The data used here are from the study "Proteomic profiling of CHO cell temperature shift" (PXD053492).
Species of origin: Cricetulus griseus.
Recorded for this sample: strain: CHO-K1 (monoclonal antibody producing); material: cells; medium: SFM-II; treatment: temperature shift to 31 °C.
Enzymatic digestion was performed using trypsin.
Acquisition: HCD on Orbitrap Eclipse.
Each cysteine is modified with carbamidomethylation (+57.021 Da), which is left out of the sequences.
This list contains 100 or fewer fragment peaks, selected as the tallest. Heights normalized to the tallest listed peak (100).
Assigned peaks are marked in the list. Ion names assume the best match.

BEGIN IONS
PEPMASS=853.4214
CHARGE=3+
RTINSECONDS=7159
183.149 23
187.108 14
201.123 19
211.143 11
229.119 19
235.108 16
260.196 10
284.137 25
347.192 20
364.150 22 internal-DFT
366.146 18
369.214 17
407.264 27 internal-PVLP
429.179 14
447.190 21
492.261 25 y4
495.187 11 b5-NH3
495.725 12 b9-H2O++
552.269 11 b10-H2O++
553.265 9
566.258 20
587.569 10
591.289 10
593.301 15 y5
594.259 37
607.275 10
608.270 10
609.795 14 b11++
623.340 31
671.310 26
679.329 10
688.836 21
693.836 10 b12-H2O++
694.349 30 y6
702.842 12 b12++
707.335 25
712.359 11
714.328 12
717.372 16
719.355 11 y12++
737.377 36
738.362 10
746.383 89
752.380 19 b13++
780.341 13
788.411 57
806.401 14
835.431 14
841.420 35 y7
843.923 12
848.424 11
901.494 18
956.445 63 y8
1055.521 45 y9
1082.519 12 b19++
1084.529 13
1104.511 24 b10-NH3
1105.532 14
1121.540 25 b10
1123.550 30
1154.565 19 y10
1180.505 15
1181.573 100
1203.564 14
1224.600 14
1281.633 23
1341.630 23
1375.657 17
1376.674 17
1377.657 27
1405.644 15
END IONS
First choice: QGDPNYHPVLPWVVDFTTPYGR
Chance of being right: 0.90
Formula: C120H168N30O33
Calculated mass: 2557.2390 Da
Precursor error: +1.3 ppm
Explained intensity: 29%
Bond coverage: 10 of 21
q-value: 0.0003
Source protein: WD repeat-containing protein 81 (Wdr81, A0A9J7GD94)
Species: Cricetulus griseus
Neutral mass: 2557.242 Da